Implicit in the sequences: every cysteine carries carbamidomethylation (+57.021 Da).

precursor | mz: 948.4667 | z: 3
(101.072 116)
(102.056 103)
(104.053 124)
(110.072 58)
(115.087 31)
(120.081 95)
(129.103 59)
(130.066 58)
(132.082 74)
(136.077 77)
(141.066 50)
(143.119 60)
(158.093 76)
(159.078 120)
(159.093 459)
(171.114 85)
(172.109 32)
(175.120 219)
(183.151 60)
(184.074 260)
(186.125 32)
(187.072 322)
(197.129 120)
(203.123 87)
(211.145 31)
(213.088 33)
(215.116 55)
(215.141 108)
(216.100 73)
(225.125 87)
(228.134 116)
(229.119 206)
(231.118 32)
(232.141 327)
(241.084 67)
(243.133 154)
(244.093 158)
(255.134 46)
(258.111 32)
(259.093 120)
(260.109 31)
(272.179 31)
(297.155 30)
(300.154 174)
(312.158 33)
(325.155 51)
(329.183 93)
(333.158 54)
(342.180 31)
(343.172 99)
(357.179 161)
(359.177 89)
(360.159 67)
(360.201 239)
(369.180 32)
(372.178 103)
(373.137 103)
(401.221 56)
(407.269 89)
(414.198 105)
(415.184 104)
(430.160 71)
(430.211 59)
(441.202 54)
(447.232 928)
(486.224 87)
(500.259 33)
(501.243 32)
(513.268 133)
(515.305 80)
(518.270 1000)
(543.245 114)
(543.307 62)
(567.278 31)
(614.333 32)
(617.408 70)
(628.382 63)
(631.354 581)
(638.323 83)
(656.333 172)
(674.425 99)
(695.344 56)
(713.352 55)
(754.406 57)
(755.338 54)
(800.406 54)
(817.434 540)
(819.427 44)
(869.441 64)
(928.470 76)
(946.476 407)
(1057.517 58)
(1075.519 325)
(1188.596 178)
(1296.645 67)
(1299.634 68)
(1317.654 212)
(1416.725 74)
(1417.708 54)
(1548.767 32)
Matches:
* GEIDAGIGLENVQMVELEEWLASQGR (prob. 0.99)
Chemical formula: C122H195N33O43S | Mass error: -0.9 ppm | Intensity explained: 78% | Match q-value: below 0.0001 | Protein match: 4-amino-5-hydroxymethyl-2-methylpyrimidine phosphate synthase (nmt-1, A7UXC1) | Protein positions: 152-177 | Protein's organism: Neurospora crassa | Residues whose order the peaks leave open: G1-E2, L9-Q13
Peak identities: 101.07 -> imm Q, 102.06 -> imm E, 104.05 -> imm M, 143.12 -> GI-CO internal, 158.09 -> y(1)-NH3, 159.08 -> a(2), 159.09 -> imm W, 171.11 -> GI internal, 175.12 -> y(1), 187.07 -> b(2), 203.12 -> MV-CO internal, 215.12 -> y(2)-NH3, 215.14 -> EI-CO internal, 216.10 -> SQ internal, 225.13 -> EI-H2O internal, 228.13 -> VQ internal, 229.12 -> ID internal, 231.12 -> MV internal, 232.14 -> y(2), 241.08 -> EE-H2O internal, 243.13 -> EI internal, 244.09 -> EN internal, 259.09 -> EE internal, 260.11 -> QM internal, 300.15 -> b(3), 342.18 -> NVQ internal, 343.17 -> y(3)-NH3, 357.18 -> LEN internal, 359.18 -> VQM internal, 360.16 -> MVE internal, 360.20 -> y(3), 372.18 -> ELE internal, 414.20 -> GLEN internal, 415.18 -> b(4), 430.21 -> y(4)-NH3, 447.23 -> y(4), 486.22 -> b(5), 500.26 -> y(5)-H2O, 501.24 -> y(5)-NH3, 518.27 -> y(5), 543.25 -> b(6), 614.33 -> y(6)-NH3, 631.35 -> y(6), 638.32 -> b(7)-H2O, 656.33 -> b(7), 695.34 -> b(8)-H2O, 713.35 -> b(8), 800.41 -> y(7)-NH3, 817.43 -> y(7), 928.47 -> y(8)-H2O, 946.48 -> y(8), 1057.52 -> y(9)-H2O, 1075.52 -> y(9), 1188.60 -> y(10), 1296.65 -> b(13), 1299.63 -> y(11)-H2O, 1317.65 -> y(11), 1416.73 -> y(12)

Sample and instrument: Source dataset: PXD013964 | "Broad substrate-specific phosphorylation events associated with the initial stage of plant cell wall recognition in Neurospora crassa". In terms of species, the sample is from Neurospora crassa. Recorded for this sample: strain: FGSC 2489; genotype: wild type; medium: Vogel's salts, pre-grown on 2% sucrose; treatment: D-xylose; dose: 2 mM; time: 2 minute. The digesting enzyme was trypsin. Measurements were performed with Q Exactive as the instrument.